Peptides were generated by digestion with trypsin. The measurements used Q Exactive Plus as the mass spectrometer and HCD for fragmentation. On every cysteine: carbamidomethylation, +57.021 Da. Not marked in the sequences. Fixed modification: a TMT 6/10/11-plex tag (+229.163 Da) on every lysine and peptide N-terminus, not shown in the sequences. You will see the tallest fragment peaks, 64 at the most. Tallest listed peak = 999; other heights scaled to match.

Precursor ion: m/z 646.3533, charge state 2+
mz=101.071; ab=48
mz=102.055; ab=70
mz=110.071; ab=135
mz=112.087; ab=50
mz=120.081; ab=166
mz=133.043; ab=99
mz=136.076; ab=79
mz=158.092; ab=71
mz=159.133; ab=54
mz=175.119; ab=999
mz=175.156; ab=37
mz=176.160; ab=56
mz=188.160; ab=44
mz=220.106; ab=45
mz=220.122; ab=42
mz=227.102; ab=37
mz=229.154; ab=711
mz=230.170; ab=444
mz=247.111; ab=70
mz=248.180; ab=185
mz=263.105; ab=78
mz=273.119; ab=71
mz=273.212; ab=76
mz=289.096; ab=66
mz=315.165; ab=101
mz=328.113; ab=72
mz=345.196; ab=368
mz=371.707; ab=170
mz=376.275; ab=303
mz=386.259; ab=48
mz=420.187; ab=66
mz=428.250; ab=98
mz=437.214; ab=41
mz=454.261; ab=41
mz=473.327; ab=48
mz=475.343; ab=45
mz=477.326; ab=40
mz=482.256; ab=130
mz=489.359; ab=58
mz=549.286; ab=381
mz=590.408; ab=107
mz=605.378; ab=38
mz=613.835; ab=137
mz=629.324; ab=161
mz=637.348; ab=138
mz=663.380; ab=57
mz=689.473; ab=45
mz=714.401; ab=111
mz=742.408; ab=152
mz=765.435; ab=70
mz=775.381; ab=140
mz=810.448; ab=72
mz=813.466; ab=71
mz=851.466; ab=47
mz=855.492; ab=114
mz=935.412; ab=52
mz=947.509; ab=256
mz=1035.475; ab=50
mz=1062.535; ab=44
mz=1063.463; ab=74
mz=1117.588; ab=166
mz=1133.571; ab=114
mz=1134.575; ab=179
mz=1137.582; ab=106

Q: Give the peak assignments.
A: y1 175.12; y3 437.21; y5 663.38; y6 810.45; y7 947.51; b1 345.20; b2 482.26; b3 629.32; b4 742.41; b4++ 371.71; b5 855.49; b5++ 428.25; b7 1117.59; y1-NH3 158.09; y2-NH3 273.12; y3-NH3 420.19; a2 454.26; precursor-H2O++ 637.35; int. FD 263.11; immonium H 110.07; immonium R-NH3 112.09; immonium F 120.08; tag ion 230.17

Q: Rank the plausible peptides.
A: DHFLLFDR [99%]

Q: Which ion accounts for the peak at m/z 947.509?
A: The peak at m/z 947.509 belongs to y7, i.e. the last 7 residues (HFLLFDR), charge 1+.

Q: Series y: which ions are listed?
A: y1, y3, y5, y6 and y7.

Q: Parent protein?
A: Biotin--protein ligase (E8L03_17280, A0ABX6NIS3), residues 296 to 303 (shared; other genes: 1).

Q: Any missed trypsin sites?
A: None.